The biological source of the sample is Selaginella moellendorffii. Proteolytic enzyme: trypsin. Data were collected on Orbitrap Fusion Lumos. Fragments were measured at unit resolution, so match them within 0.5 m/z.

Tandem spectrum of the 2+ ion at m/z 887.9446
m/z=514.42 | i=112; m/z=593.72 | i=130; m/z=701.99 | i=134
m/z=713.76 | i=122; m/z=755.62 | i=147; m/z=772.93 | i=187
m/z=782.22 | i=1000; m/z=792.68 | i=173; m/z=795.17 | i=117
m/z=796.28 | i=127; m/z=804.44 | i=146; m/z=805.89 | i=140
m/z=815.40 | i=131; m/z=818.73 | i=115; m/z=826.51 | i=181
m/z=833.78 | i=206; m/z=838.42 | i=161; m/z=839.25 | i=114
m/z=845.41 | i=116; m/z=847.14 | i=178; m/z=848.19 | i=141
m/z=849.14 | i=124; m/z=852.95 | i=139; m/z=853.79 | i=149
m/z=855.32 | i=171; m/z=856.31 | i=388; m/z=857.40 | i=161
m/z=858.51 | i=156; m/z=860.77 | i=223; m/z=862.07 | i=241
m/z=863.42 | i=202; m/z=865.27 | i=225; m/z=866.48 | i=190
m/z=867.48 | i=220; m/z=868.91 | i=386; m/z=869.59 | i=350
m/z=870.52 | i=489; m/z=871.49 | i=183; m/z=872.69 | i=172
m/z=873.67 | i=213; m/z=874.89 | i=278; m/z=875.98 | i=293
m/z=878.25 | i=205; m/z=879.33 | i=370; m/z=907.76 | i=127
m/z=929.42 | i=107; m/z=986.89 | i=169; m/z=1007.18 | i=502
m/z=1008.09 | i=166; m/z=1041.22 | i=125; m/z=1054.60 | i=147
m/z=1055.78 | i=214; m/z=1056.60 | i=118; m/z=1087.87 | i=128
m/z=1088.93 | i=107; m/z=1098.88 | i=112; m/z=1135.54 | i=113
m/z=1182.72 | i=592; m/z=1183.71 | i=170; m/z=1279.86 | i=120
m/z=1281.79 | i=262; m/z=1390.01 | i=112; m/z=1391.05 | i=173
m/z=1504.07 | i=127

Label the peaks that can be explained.
514.42,y4
792.68,y6
907.76,y7
1054.60,y8
1182.72,y10
1281.79,y11
782.22,y14++
593.72,b6
868.91,b9
1098.88,b11
1390.01,b13
1504.07,b14
879.33,parent-H2O++
1183.71,y10 iso1

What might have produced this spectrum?
VLPALVGAM(ox)DDYQNPR (0.99)